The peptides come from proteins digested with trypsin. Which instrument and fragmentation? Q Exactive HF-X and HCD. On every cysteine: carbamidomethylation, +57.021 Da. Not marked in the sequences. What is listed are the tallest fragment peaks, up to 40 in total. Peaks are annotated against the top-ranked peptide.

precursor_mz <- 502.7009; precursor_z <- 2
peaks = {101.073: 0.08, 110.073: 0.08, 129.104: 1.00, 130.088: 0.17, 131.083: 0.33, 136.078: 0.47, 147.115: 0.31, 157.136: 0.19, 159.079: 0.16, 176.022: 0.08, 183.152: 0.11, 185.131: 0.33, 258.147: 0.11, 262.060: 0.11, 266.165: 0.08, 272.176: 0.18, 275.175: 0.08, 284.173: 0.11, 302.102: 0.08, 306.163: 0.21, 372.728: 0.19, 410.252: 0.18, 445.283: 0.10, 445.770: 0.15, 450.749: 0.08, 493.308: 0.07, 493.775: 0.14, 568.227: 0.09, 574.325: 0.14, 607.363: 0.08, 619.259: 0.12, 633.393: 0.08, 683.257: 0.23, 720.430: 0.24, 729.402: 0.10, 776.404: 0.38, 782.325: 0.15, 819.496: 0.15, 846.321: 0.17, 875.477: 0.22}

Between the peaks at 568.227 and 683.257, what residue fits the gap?
Between the peaks lies a gap of 115.030, matching aspartate (D), for which the residue mass is 115.027.

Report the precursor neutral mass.
Taking the proton mass 1.00728 off the m/z and then multiplying by 2 gives 1003.387 Da.

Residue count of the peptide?
It contains 8 residues.

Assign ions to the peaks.
131.083 → a2
136.078 → imm(Y)
159.079 → b2
306.163 → y2
568.227 → y4
619.259 → y5-64
683.257 → y5
782.325 → y6-64
846.321 → y6

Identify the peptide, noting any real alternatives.
SAYDM(ox)DMR - highly likely, 95%

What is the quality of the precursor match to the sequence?
By calculation the m/z is 502.6942, which means an error of +13.3 ppm.

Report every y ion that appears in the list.
y2, y4, y5 and y6.

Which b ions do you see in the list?
b2.

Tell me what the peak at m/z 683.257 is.
m/z 683.257 is y5: the last 5 residues (DMDMR), charge 1+.